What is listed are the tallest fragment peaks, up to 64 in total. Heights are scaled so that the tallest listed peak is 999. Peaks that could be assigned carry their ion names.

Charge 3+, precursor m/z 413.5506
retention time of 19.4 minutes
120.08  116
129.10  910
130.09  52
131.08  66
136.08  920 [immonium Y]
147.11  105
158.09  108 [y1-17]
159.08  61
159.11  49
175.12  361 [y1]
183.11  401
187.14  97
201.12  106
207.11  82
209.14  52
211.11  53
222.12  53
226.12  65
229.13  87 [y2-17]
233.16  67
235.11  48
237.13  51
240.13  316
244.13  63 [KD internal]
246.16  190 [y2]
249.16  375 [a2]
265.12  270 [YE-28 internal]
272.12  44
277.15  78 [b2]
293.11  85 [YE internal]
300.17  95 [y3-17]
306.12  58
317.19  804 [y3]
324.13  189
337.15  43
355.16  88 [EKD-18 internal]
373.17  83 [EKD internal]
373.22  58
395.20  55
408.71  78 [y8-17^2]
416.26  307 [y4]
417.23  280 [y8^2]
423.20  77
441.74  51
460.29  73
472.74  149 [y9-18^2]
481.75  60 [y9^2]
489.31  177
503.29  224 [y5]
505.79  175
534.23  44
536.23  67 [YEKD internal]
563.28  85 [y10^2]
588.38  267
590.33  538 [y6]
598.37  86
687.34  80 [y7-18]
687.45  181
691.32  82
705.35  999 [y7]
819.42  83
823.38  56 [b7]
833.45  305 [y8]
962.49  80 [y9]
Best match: LYEKDSSVAAR [0.99]
Formula: C53H87N15O19
Precursor error: -0.2 ppm
Share of listed intensity explained: 61%
Cleavages seen: 10 of 10
Source protein: Cleavage and polyadenylation specificity factor subunit 5 (NUDT21, O43809)
Residues the ladder does not order: none

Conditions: The sample was obtained from Homo sapiens. Recorded for this sample: clinical group: histologically normal; time: fetal; material: gut; extract: basic reversed-phase peptide fractionation; method: basic reversed-phase fractionation, LTQ Orbitrap Elite; fraction: 20. The method of fragmentation was HCD.